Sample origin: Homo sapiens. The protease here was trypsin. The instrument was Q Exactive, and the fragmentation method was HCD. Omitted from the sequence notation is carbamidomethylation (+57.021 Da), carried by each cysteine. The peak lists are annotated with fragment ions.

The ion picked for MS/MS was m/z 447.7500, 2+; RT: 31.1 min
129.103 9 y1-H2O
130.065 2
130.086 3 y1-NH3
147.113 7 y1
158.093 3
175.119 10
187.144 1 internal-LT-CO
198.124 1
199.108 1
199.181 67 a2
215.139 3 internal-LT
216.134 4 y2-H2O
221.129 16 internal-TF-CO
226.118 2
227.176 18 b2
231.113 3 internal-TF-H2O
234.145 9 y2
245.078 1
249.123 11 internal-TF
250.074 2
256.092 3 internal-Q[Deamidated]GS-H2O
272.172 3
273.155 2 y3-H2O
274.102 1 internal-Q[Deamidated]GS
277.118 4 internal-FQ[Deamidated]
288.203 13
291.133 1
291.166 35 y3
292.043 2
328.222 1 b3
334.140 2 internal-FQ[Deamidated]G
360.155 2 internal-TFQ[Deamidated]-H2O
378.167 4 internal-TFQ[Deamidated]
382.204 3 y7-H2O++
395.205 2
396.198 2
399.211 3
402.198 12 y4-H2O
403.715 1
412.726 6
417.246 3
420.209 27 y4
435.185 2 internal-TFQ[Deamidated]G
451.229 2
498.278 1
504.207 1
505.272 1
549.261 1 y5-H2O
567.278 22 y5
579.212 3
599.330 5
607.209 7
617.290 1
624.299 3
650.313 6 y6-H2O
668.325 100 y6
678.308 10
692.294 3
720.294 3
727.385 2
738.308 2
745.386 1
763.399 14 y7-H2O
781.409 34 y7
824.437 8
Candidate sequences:
- ILTFQ[Deamidated]GSK (99%)
Chemical formula: C41H67N9O13
Calculated monoisotopic mass: 893.4858 Da
Precursor mass error: -0.4 ppm
Bond coverage: 7 of 7
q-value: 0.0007
Order not fixed by the main ion series: none